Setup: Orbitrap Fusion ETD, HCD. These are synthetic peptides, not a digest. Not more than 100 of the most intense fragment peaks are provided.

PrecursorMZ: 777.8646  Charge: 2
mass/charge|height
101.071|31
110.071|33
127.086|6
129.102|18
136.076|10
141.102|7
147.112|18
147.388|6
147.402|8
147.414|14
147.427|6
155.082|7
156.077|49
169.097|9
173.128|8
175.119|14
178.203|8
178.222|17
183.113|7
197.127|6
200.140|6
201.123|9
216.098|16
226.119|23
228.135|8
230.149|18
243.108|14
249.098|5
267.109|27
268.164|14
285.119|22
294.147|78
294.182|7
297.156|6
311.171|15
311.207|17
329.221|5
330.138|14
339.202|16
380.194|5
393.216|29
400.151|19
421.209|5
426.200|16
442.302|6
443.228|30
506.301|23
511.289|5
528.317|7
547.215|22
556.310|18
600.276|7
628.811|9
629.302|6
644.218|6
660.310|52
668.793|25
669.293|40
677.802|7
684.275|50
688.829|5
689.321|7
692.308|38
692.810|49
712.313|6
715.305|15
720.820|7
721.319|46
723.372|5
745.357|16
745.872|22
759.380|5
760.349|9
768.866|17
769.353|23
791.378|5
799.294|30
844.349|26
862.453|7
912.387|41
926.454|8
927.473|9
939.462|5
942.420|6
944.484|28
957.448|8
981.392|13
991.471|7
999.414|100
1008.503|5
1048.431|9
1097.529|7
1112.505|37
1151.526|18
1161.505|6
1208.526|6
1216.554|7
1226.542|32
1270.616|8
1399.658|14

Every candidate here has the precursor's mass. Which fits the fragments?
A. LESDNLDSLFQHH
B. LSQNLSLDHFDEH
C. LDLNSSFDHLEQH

Result: B, LSQNLSLDHFDEH. Matched b and y ions: 4 for A, 18 for B and 3 for C.

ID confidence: very strong
Assigned peaks: 101.07 imm(Q); 110.07 imm(H); 156.08 y1; 173.13 a2; 183.11 b2-18; 200.14 internal NL-28; 201.12 b2; 216.10 internal SQ; 228.14 internal NL; 243.11 internal QN; 267.11 y2-18; 285.12 y2; 311.17 b3-18; 330.14 internal SQN; 400.15 y3; 426.20 b4-17; 443.23 b4; 528.32 a5; 547.22 y4; 556.31 b5; 668.79 y11-18^2+; 669.29 y11-17^2+; 677.80 y11^2+; 684.28 y5; 712.31 y12-18^2+; 721.32 y12^2+; 768.87 p-18^2+; 769.35 p-17^2+; 799.29 y6; 912.39 y7; 981.39 y8-18; 991.47 b9-17; 999.41 y8; 1008.50 b9; 1112.51 y9; 1208.53 y10-18; 1226.54 y10; 1270.62 b11; 1399.66 b12